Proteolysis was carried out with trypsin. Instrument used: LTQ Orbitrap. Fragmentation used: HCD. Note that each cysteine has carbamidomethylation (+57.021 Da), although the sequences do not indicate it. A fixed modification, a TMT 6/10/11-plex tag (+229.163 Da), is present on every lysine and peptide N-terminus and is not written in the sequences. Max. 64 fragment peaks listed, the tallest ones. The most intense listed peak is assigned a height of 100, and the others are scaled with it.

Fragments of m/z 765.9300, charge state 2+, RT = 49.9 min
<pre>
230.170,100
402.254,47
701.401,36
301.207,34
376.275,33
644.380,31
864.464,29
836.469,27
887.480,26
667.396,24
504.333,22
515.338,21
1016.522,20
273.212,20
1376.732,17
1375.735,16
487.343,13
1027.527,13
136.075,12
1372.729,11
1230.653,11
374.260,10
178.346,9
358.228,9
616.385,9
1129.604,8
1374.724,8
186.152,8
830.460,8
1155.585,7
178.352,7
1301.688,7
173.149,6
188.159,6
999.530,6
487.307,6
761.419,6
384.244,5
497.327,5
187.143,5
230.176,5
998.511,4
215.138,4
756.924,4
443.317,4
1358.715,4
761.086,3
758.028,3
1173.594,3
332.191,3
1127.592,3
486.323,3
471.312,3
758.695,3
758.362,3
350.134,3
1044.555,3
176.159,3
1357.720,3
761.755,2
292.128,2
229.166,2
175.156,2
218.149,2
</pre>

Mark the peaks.
- imm. Y, 136.075
- internal TI-CO, 187.143
- internal TI, 215.138
- tag ion, 230.170
- a1, 273.212
- internal YQ, 292.128
- b1, 301.207
- internal EGY, 350.134
- a2, 374.260
- y1, 376.275
- b2-H2O, 384.244
- b2, 402.254
- y2-H2O, 486.323
- y2-NH3, 487.307
- a3, 487.343
- b3-H2O, 497.327
- y2, 504.333
- b3, 515.338
- a4, 616.385
- b4, 644.380
- y3, 667.396
- b5, 701.401
- precursor-H2O^2, 756.924
- y4, 830.460
- a6, 836.469
- b6, 864.464
- y5, 887.480
- y6-H2O, 998.511
- a7, 999.530
- y6, 1016.522
- b7, 1027.527
- a8, 1127.592
- y7, 1129.604
- b8, 1155.585
- y8, 1230.653

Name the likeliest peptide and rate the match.
- ATIEGYYQK, probability 99%

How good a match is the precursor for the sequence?
Against the calculated m/z of 765.9320, the error is -2.7 ppm.

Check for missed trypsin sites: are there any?
None were missed.